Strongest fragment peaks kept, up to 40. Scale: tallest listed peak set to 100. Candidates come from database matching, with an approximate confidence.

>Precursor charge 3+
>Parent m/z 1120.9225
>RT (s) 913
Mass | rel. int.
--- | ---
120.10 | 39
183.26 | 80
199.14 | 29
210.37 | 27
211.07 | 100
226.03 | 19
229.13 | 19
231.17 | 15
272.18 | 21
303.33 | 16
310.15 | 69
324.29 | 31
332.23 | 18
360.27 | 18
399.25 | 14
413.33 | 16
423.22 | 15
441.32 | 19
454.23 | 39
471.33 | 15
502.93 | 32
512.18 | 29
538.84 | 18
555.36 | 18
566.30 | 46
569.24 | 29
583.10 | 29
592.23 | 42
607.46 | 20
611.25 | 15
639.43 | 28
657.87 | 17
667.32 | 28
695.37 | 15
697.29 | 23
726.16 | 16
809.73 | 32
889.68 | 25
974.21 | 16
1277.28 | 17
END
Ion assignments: y10^2 (566.30); y5 (592.23); b8 (809.73); b3 (324.29); a2 (199.14); b6 (667.32); a6 (639.43); b25^2 (1277.28); y2 (303.33)
ID: LLPLVMAAPLSMEHGTVTVVGIPPETDSSDRK, probability 0.60 or anything else, probability 0.40
Neutral mass: 3359.746 Da

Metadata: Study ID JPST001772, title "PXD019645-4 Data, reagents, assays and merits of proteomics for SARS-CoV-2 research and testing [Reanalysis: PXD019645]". The protease used was trypsin. Mass spectrometer: Orbitrap Fusion Lumos. The fragment scans are low resolution (about ±0.5 m/z).